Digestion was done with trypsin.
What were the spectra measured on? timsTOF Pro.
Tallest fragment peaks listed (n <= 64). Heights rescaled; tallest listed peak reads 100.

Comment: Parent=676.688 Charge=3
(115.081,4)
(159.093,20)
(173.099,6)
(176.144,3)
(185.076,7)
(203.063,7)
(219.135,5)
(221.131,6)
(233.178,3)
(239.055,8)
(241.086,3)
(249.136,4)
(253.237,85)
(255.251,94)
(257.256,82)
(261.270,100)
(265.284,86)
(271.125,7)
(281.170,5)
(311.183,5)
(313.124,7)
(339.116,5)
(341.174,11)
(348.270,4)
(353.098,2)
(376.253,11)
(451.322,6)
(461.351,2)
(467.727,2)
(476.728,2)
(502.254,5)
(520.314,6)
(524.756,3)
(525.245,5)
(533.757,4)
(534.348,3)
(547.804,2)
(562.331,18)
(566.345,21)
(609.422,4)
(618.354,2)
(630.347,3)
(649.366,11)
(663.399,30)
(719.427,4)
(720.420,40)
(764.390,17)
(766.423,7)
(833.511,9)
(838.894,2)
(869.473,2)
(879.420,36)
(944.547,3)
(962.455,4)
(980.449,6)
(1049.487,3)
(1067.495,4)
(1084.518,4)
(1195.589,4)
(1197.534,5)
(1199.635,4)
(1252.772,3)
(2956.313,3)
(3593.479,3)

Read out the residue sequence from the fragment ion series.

Taking the precursor at m/z 676.688 with its charge of 3+, we get a neutral mass of 2027.042 Da.

Reading from the C-terminal end, the y series starts at water plus a proton (19.018):
y1 451.322: +432.304 = K(+304.21)
y2 566.345: +115.023 = D
y3 663.399: +97.054 = P
y4 720.420: +57.021 = G
y5 833.511: +113.091 = L/I
Last y -> MH+ (whole peptide): 1194.54 = a stretch of undetermined residues

b series, read from the N-terminus, beginning at a proton (1.007):
b1 376.253: +375.246 = A with the terminal +304.21
b2 562.331: +186.078 = W
b3 649.366: +87.035 = S
b4 764.390: +115.024 = D
b5 879.420: +115.030 = D
b6 980.449: +101.029 = T
b7 1067.495: +87.046 = S

Across the two ladders, b 1067.495 to the complement of y 833.511: 128.05 = Q

Spectrum assigned to (tmtpro)-AWSDDTSQLGPDK(tmtpro) (calc. 2027.046 Da). The masses do not tell L from I, so that choice is not read from the ladders.

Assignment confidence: 0.99
Annotated peaks: 720.420 -> y4, 879.420 -> b5, 663.399 -> y3, 566.345 -> y2, 159.093 -> immonium W, 562.331 -> b2, 764.390 -> b4, 376.253 -> b1, 649.366 -> b3, 833.511 -> y5, 980.449 -> b6, 451.322 -> y1, 962.455 -> b6-H2O, 1067.495 -> b7, 944.547 -> y6-NH3, 1049.487 -> b7-H2O